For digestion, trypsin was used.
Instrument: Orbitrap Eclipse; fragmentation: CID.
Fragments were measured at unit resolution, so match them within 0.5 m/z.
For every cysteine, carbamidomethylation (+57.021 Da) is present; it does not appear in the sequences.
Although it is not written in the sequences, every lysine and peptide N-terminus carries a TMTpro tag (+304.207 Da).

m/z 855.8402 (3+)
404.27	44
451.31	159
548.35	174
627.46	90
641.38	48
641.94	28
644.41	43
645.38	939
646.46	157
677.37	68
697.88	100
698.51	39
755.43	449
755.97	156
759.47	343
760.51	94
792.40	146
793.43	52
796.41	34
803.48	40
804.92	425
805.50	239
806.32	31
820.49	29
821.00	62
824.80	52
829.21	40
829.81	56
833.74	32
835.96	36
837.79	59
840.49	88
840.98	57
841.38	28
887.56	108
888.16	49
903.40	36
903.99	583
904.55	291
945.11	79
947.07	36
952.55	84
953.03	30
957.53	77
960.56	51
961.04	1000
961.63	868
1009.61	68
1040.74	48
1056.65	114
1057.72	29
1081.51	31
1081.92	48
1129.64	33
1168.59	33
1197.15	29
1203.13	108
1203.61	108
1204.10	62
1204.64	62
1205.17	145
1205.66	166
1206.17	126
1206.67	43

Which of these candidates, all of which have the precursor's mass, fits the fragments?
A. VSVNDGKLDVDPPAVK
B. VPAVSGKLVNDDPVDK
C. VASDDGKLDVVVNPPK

C fits best. Compare the matched b and y ions: 4 for A, 6 for B and 19 for C.

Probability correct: 0.99
Ion assignments:
| m/z | ion |
|---|---|
| 404.27 | b1 |
| 451.31 | y1 |
| 548.35 | y2 |
| 627.46 | y3-H2O |
| 641.38 | b7^2 |
| 645.38 | y3 |
| 646.46 | y3 13C |
| 677.37 | b4 |
| 697.88 | b8^2 or y14^3 |
| 755.43 | b9^2 |
| 759.47 | y4 |
| 760.51 | y4 13C |
| 792.40 | b5 |
| 793.43 | b5 13C |
| 804.92 | b10^2 |
| 840.49 | y5-H2O |
| 887.56 | y11^2 |
| 903.99 | b12^2 |
| 945.11 | y12^2 |
| 957.53 | y6 |
| 961.04 | b13^2 |
| 1009.61 | b14^2 |
| 1056.65 | y7 |
| 1057.72 | y7 13C |
| 1081.51 | y15^2 |